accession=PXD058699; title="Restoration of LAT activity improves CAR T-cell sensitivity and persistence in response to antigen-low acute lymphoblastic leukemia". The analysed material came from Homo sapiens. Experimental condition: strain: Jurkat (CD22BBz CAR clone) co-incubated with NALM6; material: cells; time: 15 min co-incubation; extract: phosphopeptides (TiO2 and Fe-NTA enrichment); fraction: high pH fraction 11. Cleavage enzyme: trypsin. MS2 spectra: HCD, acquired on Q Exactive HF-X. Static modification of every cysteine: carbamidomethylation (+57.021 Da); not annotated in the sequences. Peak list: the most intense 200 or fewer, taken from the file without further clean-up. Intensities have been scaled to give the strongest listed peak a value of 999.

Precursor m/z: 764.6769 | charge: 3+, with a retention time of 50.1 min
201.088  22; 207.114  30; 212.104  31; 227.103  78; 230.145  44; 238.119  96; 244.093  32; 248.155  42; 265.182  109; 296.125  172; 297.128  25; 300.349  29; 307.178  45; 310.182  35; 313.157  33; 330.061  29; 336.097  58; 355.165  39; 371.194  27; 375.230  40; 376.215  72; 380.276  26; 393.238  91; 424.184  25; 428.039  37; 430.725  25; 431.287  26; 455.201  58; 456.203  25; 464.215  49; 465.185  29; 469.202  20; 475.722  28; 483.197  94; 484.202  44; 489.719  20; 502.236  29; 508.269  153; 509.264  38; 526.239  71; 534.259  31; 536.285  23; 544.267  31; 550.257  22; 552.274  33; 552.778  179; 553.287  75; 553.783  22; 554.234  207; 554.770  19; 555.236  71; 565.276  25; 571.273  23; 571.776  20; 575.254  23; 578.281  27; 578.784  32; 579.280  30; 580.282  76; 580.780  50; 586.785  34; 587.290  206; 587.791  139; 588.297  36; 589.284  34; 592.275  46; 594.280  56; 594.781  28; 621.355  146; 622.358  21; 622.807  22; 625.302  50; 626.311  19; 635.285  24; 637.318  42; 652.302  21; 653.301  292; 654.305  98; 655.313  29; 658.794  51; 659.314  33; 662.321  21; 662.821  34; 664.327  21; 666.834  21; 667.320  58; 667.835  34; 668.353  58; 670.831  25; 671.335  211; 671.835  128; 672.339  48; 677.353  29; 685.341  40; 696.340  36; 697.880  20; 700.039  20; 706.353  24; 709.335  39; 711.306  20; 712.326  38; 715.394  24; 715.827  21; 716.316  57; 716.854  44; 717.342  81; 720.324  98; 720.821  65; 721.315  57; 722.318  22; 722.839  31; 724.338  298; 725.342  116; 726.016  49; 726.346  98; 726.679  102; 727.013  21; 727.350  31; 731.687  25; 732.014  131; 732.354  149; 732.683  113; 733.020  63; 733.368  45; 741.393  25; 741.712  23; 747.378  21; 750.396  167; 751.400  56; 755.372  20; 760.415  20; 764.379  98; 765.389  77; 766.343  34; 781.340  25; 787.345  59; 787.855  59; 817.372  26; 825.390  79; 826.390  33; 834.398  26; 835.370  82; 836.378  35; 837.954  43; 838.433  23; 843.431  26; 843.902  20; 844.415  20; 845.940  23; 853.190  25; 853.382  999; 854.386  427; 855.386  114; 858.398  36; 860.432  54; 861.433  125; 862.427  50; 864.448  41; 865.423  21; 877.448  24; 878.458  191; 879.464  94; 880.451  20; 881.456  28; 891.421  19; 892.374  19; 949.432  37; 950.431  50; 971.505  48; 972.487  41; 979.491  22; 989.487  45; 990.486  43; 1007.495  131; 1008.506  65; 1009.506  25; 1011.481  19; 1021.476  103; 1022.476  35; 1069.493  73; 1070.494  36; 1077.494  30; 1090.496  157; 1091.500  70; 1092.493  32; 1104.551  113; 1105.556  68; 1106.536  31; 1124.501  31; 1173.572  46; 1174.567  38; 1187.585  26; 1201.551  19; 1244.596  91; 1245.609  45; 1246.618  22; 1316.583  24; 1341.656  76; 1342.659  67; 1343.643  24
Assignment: SGGSGHAVAEPAS[Phospho]PEQELDQNK[Label:2H(4)]
Confidence: almost certain, 99%
Not ruled out: none
Theoretical neutral mass: 2291.0005 Da | Precursor error: +3.6 ppm | Matched intensity: 66% | Backbone bonds with an ion: 15 of 21 | Species: Homo sapiens | Order not shown by the fragments: S1-H6, N21-K22
Ion assignments: 201.09 (internal-AE), 227.10 (internal-EP), 244.09 (internal-DQ), 248.16 (y2-NH3), 265.18 (y2), 336.10 (internal-PAS[Phospho]), 355.17 (internal-PEQ), 371.19 (internal-QEL), 375.23 (y3-H2O), 376.22 (y3-NH3), 393.24 (y3), 430.73 (y7-H2O++), 455.20 (a6), 456.20 (a6 13C), 465.19 (b6-H2O), 475.72 (b11++), 483.20 (b6), 484.20 (internal-PEQE), 502.24 (b12-H2O++), 508.27 (y4), 526.24 (a7), 544.27 (y9-NH3++), 552.78 (y9++), 554.23 (b7), 555.24 (b7 13C), 587.29 (y10-H3PO4++), 587.79 (y10-H3PO4++ 13C), 588.30 (y10-H3PO4++ 13C2), 594.28 (b14-H3PO4++), 594.78 (b14-H3PO4++ 13C), 621.36 (y5), 622.36 (y5 13C), 622.81 (y11-H3PO4++), 635.29 (b8-H2O), 653.30 (b8), 654.31 (b8 13C), 655.31 (b8 13C2), 658.79 (b15-H3PO4++), 671.34 (y12-H3PO4++), 671.84 (y12-H3PO4++ 13C), 672.34 (y12-H3PO4++ 13C2), 696.34 (a9), 720.32 (y12++), 720.82 (y12++ 13C), 724.34 (b9), 725.34 (b9 13C), 726.35 (b9 13C2), 727.35 (b9 13C3), 732.01 (parent-H3PO4+++), 732.35 (parent-H3PO4+++ 13C), 732.68 (parent-H3PO4+++ 13C2), 733.02 (parent-H3PO4+++ 13C3), 733.37 (y6-NH3), 750.40 (y6), 751.40 (y6 13C), 787.35 (b17-H3PO4++), 825.39 (a10), 826.39 (a10 13C), 835.37 (b10-H2O), 836.38 (b10-H2O 13C), 853.38 (b10), 854.39 (b10 13C), 855.39 (b10 13C2), 861.43 (y7-NH3), 878.46 (y7), 879.46 (y7 13C), 950.43 (b11), 989.49 (y8-H2O), 990.49 (y8-H2O 13C), 1007.50 (y8), 1008.51 (y8 13C), 1009.51 (y8 13C2), 1021.48 (b12), 1022.48 (b12 13C), 1090.50 (b13-H3PO4), 1091.50 (b13-H3PO4 13C), 1104.55 (y9), 1105.56 (y9 13C), 1173.57 (y10-H3PO4), 1174.57 (y10-H3PO4 13C), 1316.58 (b15-H3PO4), 1341.66 (y12-H3PO4), 1342.66 (y12-H3PO4 13C)